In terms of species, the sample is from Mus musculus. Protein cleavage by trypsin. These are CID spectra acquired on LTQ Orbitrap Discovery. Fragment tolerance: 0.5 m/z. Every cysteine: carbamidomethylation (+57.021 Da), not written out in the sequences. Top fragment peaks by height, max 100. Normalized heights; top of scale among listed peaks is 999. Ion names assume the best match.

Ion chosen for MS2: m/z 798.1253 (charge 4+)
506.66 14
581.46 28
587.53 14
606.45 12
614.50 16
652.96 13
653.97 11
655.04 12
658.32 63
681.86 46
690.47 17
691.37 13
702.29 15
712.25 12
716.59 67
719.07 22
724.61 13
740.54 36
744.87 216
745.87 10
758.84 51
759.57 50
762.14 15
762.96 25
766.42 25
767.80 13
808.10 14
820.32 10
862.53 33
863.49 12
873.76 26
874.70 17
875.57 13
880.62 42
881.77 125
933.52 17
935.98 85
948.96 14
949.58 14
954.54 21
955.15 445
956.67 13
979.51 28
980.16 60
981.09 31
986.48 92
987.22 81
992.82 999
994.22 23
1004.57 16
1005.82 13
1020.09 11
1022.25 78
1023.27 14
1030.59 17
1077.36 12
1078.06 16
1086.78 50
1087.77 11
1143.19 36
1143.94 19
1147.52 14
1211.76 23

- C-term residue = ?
  The residue is arginine (R).

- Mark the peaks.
  758.84	y14++
766.42	y7
880.62	y16++
881.77	y24+++
935.98	y25+++
955.15	y26+++
986.48	y18++
992.82	y27+++
1022.25	y19++
1086.78	y20++
1143.19	y21++
1211.76	y22++

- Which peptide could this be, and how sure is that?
  1. TLLGYGYHLEAPDQDHASRAEVCSGTGER [firm]

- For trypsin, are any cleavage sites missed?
  The sequence shows 1: after R19.

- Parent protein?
  Ryanodine receptor 2 (Ryr2, E9Q401), residues 1056 to 1084.